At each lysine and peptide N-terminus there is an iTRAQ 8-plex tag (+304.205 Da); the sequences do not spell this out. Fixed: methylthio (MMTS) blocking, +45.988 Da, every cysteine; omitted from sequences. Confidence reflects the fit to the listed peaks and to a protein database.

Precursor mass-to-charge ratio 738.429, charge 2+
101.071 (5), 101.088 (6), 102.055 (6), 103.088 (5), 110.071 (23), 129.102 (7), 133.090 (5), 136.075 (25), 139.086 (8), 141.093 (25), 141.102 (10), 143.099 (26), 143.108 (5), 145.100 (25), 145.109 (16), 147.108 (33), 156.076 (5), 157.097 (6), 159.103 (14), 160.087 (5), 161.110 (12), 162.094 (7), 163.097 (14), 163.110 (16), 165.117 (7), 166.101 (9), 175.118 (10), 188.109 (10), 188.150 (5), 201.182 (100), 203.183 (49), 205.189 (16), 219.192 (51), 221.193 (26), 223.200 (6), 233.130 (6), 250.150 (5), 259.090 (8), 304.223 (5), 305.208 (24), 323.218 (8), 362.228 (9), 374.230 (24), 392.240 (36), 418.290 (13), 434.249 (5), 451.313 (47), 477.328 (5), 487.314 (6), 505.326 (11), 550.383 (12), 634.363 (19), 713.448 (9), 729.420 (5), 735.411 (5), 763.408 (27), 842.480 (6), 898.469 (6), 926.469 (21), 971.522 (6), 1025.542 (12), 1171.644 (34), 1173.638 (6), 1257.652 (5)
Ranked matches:
1. SIEEYVK, probability 0.99
Mods: only the fixed ones | Chemical formula: C53[13C]14H110N14[15N]2O20 | Explained intensity: 29% | Cleavages seen: 6 of 6 | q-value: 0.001 | From protein: Triosephosphate isomerase (tpi1, A0A0V1IRI0) | Organism: Trichinella pseudospiralis | Observed mass: 1474.843 Da | Order taken from the database: none
What each peak is:
101.071 5 ?
101.088 6 ?
102.055 6 imm(E)
103.088 5 ?
110.071 23 ?
129.102 7 ?
133.090 5 ?
136.075 25 imm(Y)
139.086 8 ?
141.093 25 ?
141.102 10 ?
143.099 26 ?
143.108 5 ?
145.100 25 ?
145.109 16 ?
147.108 33 ?
156.076 5 ?
157.097 6 ?
159.103 14 ?
160.087 5 ?
161.110 12 ?
162.094 7 ?
163.097 14 ?
163.110 16 ?
165.117 7 ?
166.101 9 ?
175.118 10 ?
188.109 10 ?
188.150 5 ?
201.182 100 ?
203.183 49 ?
205.189 16 ?
219.192 51 ?
221.193 26 ?
223.200 6 ?
233.130 6 ?
250.150 5 ?
259.090 8 ?
304.223 5 ?
305.208 24 tag ion
323.218 8 ?
362.228 9 ?
374.230 24 ?
392.240 36 b1
418.290 13 ?
434.249 5 ?
451.313 47 y1
477.328 5 a2
487.314 6 b2-H2O
505.326 11 b2
550.383 12 y2
634.363 19 b3
713.448 9 y3
729.420 5 precursor-H2O^2+
735.411 5 a4
763.408 27 b4
842.480 6 y4
898.469 6 a5
926.469 21 b5
971.522 6 y5
1025.542 12 b6
1171.644 34 ?
1173.638 6 ?
1257.652 5 ?

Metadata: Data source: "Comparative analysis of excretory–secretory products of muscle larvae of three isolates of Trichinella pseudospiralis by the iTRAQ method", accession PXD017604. The sample originates from Trichinella pseudospiralis. Experimental condition: material: excretory-secretory products of muscle larvae; time: muscle larva stage; isolates mixed: USA, Australia, Russia (2 channels each). The peptides result from digestion with trypsin. Acquisition instrument: Q Exactive.